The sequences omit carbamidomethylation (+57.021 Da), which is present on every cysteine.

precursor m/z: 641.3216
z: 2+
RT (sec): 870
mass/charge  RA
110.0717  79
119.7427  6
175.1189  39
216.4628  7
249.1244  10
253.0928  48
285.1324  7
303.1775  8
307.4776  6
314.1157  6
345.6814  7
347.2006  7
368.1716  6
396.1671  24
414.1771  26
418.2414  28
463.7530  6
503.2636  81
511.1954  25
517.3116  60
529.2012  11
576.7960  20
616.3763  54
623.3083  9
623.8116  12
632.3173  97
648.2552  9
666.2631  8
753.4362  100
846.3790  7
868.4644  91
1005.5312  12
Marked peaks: 175.1189 [y1+ +R], 347.2006 [y3+ +TA], 418.2414 [y4+ +A], 517.3116 [y5+ +V], 616.3763 [y6+ +V], 753.4362 [y7+ +H], 868.4644 [y8+ +D], 1005.5312 [y9+ +H], 503.2636 [y9++], 576.7960 [y10++ +F], 414.1771 [b3+ +EFH], 529.2012 [b4+ +D], 666.2631 [b5+ +H], 396.1671 [b3-H2O+], 511.1954 [b4-H2O+], 648.2552 [b5-H2O+], 846.3790 [b7-H2O+], 249.1244 [a2+], 632.3173 [prec-H2O++], 253.0928 [internal HD], 285.1324 [internal FH], 110.0717 [Imm-H]
Proposed sequence: EFHDHVVATAR (confident, 99%)
Chemical formula: C56H84N18O17; Calculated mass: 1280.6262 Da; Mass error: +1.9 ppm; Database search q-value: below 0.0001; Protein: Acyl-CoA synthetase (FRAAL5098, Q0RFK5); Location: 50-60; Observed mass: 1280.629 Da; Order taken from the database: T9-A10

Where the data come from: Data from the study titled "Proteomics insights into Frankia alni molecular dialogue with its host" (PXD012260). Source species: Frankia alni ACN14a. Sample conditions: strain: ACN14a. Enzyme: trypsin. The experiment used Q Exactive as its mass spectrometer.